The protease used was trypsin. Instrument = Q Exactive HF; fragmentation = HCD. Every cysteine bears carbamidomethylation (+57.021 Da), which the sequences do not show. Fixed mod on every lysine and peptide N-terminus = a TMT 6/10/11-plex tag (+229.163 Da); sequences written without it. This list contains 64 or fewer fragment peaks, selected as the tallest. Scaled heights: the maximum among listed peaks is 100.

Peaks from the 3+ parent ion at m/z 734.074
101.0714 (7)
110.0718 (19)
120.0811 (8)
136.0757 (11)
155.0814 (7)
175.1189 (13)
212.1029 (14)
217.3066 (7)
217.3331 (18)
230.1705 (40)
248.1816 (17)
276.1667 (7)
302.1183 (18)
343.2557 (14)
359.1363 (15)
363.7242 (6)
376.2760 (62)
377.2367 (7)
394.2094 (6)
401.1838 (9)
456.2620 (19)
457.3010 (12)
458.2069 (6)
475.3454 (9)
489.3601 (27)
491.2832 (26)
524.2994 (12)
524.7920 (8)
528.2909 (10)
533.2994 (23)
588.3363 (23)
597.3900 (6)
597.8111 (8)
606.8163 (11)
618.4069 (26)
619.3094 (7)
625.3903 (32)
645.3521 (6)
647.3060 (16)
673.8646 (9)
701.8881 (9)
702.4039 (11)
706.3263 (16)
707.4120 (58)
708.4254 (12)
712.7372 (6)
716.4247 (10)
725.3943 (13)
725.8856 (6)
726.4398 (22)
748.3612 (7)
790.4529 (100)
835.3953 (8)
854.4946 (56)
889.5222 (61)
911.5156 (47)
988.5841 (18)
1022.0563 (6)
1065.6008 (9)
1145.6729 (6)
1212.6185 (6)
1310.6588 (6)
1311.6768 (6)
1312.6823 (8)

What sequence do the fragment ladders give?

A neutral mass of 2199.200 Da follows from the precursor at m/z 734.074 with charge 3+.

Starting from water plus a proton (19.018), the y series reads from the C-terminus:
y1 376.2760: +357.2582 = K(+229.16)
y2 489.3601: +113.0841 = L/I
y3 618.4069: +129.0468 = E
y5 790.4529: +172.0460 = a gap consistent with D + G
y6 889.5222: +99.0693 = V
y7 988.5841: +99.0619 = V
Final y -> MH+: 1211.62 = a gap, not read here

Here is the b series, read from the N-terminus and starting from a proton (1.007):
b1 343.2557: +342.2484 = L/I with the terminal +229.16
b? 457.3010: +114.0453 = maybe N, or G + G
b? 625.3903: +168.0893 = a gap consistent with A + P
b? 726.4398: +101.0495 = T
b? 854.4946: +128.0548 = Q
b? 911.5156: +57.0210 = G
b? 1065.6008: +154.0852 = a gap consistent with G + P
b? 1212.6185: +147.0177 = M(+15.99)
b? 1311.6768: +99.0583 = V

That gives L[114.0453][168.0893]TQG[154.0852]M(+15.99)VV[172.0460]ELK; these steps do not settle the rest. L is written for L/I.

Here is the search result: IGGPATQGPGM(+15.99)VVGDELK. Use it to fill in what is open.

114.0453: GG, 114.043 by calculation
168.0893: PA, 168.090 by calculation
154.0852: PG, 154.074 by calculation
172.0460: GD, 172.048 by calculation
Whole peptide: calculated 2199.197 Da, measured 2199.200.

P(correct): 95%
Not ruled out: IGGPATQGP(+15.99)GMVVGDELK, 5%
Peak labels, taking the likeliest candidate:
101.0714: imm. Q
155.0814: int GP
212.1029: int GGP
230.1705: tag ion
302.1183: int PGM(+15.99)
343.2557: b(1)
359.1363: int GPGM(+15.99)
376.2760: y(1)
401.1838: int PGM(+15.99)V
457.3010: b(3)
489.3601: y(2)
597.3900: a(5)
618.4069: y(3)
625.3903: b(5)
645.3521: y(10)++
673.8646: y(11)++
708.4254: b(6)-H2O
712.7372: prec-CH4SO+++
726.4398: b(6)
790.4529: y(5)
854.4946: b(7)
889.5222: y(6)
911.5156: b(8)
988.5841: y(7)
1065.6008: b(10)
1212.6185: b(11)
1311.6768: b(12)
1312.6823: b(12) isotope